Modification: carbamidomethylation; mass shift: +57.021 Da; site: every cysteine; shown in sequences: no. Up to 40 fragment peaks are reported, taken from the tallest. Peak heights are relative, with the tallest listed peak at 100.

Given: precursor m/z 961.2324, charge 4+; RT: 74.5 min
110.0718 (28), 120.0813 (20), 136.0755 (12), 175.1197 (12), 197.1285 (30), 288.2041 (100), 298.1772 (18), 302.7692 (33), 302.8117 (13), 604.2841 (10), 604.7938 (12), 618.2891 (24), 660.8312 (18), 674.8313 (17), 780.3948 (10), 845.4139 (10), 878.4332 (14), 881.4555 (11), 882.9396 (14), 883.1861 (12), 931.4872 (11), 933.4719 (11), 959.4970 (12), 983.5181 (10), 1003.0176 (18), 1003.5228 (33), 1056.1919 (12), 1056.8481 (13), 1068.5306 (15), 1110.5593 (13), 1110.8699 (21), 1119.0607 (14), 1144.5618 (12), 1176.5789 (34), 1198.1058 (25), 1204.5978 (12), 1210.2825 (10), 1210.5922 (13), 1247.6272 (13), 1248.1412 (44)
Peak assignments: 288.20 [y2], 1003.52 [y18++ isotope], 197.13 [b2-H2O], 110.07 [Imm-H], 1198.11 [y22++], 618.29 [b11++], 120.08 [Imm-F], 1003.02 [y18++], 298.18 [b3-H2O], 674.83 [b12++], 1068.53 [y19++], 1119.06 [y20++], 1110.56 [y20-NH3++], 1247.63 [y23++], 175.12 [y1], 136.08 [Imm-Y], 959.50 [y17++], 881.46 [y15++], 983.52 [y9], 845.41 [b16-NH3++], 780.39 [y13++]
Interpretation: LTTPTYGDLNHLVSATMSGVTTCLRFPGQLNADLR with a sodium ion in place of a proton (+21.982 Da) (unlocalised)
Estimated confidence: about even, 40%
Close rivals: other, about even, 60%
Neutral mass: 3840.900 Da

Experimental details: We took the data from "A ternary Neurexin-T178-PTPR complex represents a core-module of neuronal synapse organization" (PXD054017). Organisms in this study: Mus musculus and Rattus norvegicus. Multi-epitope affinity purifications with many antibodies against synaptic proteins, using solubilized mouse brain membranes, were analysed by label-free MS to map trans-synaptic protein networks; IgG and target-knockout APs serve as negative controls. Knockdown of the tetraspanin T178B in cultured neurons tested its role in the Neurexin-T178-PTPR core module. enzyme=trypsin. The technique used to fragment the peptides was HCD.